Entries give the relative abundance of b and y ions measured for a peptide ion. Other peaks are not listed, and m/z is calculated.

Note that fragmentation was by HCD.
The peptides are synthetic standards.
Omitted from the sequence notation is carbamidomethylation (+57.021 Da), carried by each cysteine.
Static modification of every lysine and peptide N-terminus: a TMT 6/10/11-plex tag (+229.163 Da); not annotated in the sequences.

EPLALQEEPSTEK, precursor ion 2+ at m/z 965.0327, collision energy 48
359.2128/100.0%(b1) 376.2757/37.0%(y1) 456.2656/38.0%(b2) 505.3183/12.0%(y2) 569.3496/35.0%(b3)
606.3660/8.0%(y3) 640.3867/32.0%(b4) 693.3980/6.0%(y4) 753.4708/8.0%(b5) 790.4508/21.0%(y5)
881.5294/3.0%(b6) 919.4934/2.0%(y6) 1010.5720/1.0%(b7) 1048.5360/1.0%(y7)

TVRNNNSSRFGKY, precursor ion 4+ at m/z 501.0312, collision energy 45
182.0812/30.0%(y1) 293.6974/28.0%(b3++) 331.2179/100.0%(b1) 350.7188/9.0%(b4++) 407.7403/39.0%(b5++)
420.2320/12.0%(b9+++) 430.2863/69.0%(b2) 450.2687/11.0%(y5++) 464.7617/38.0%(b6++) 493.7847/24.0%(y6++)
508.2777/30.0%(b7++) 537.3007/42.0%(y7++) 539.3391/34.0%(y2) 551.7938/27.0%(b8++) 557.6357/7.0%(y12+++)
594.3221/29.0%(y8++) 596.3605/99.0%(y3) 651.3436/15.0%(y9++) 708.3651/21.0%(y10++) 731.8893/27.0%(b11++)
743.4290/58.0%(y4)

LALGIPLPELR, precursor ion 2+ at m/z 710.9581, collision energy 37
175.1190/37.0%(y1) 288.2030/75.0%(y2) 343.2543/51.0%(b1) 414.2914/54.0%(b2) 514.2984/14.0%(y4)
527.3754/33.0%(b3) 584.3969/77.0%(b4) 627.3824/2.0%(y5) 697.4810/100.0%(b5) 724.4352/64.0%(y6)
794.5338/6.0%(b6) 837.5193/8.0%(y7) 894.5407/45.0%(y8) 907.6178/30.0%(b7) 1007.6248/31.0%(y9)
1078.6619/58.0%(y10) 1133.7131/14.0%(b9) 1246.7972/6.0%(b10)

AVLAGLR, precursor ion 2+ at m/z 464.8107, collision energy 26
175.1190/84.0%(y1) 288.2030/4.0%(y2) 301.2073/24.0%(b1) 345.2245/4.0%(y3) 400.2757/20.0%(b2)
416.2616/6.0%(y4) 513.3598/24.0%(b3) 529.3456/16.0%(y5) 584.3969/36.0%(b4) 628.4141/28.0%(y6)
641.4184/100.0%(b5) 754.5024/67.0%(b6)